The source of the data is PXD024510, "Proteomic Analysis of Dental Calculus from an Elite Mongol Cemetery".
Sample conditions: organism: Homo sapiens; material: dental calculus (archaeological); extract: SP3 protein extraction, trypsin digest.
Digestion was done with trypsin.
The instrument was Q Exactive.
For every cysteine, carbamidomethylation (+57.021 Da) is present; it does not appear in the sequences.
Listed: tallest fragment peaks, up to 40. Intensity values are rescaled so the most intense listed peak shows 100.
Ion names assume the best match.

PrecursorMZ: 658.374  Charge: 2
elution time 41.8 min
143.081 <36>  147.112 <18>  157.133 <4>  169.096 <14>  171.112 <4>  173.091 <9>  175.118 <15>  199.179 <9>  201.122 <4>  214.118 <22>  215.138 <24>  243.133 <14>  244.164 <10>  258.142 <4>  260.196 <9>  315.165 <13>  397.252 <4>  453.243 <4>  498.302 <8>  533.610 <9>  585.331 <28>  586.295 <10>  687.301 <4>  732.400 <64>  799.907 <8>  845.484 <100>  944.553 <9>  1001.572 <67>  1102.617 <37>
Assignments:
y1 +K: 147.112
y2 +L: 260.196
y3 +H: 397.252
y4 +T: 498.302
y5 +S: 585.331
y6 +F: 732.400
y7 +L: 845.484
y8 +V: 944.553
y9 +G: 1001.572
y10 +T: 1102.617
b2 +AA: 143.081
b3 +A: 214.118
b4 +T: 315.165
b6-H2O: 453.243
int(AT): 173.091
int(TGV): 258.142
Best candidate: AAATGVLFSTHLK, 99%
Modified residues: none
Elemental formula: C60H98N16O17
Matched intensity: 77%
Observed mass: 1314.733 Da
Order not fixed by the main ion series: none